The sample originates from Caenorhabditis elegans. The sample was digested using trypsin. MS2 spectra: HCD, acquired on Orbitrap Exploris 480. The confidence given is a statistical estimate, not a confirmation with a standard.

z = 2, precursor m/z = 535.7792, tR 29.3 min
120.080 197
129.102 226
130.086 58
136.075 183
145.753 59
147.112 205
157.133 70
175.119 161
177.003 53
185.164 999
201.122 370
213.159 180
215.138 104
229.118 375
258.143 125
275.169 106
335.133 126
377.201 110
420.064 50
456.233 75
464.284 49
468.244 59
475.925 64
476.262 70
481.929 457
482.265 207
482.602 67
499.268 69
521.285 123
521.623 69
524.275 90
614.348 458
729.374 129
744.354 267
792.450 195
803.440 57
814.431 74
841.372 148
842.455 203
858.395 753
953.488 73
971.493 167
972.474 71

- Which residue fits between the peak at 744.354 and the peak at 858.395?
  A gap of 114.041 fits asparagine (N), residue mass 114.043.

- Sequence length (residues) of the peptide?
  The peptide is 9 residues long.

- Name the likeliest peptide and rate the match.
  #1 VINGYFTEK | 99%

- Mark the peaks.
  120.080: imm F
129.102: y1-18
130.086: y1-17
136.075: imm Y
147.112: y1
185.164: a2
213.159: b2
258.143: y2-18
335.133: int NGY
377.201: y3
524.275: y4
744.354: y6
841.372: y7-17
858.395: y7

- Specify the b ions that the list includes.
  b2.

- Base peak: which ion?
  Assignment for m/z 185.164: a2, i.e. the first 2 residues (VI), charge 1+, minus CO.

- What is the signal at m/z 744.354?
  The ion at m/z 744.354 is y6, corresponding to the last 6 residues (GYFTEK), charge 1+.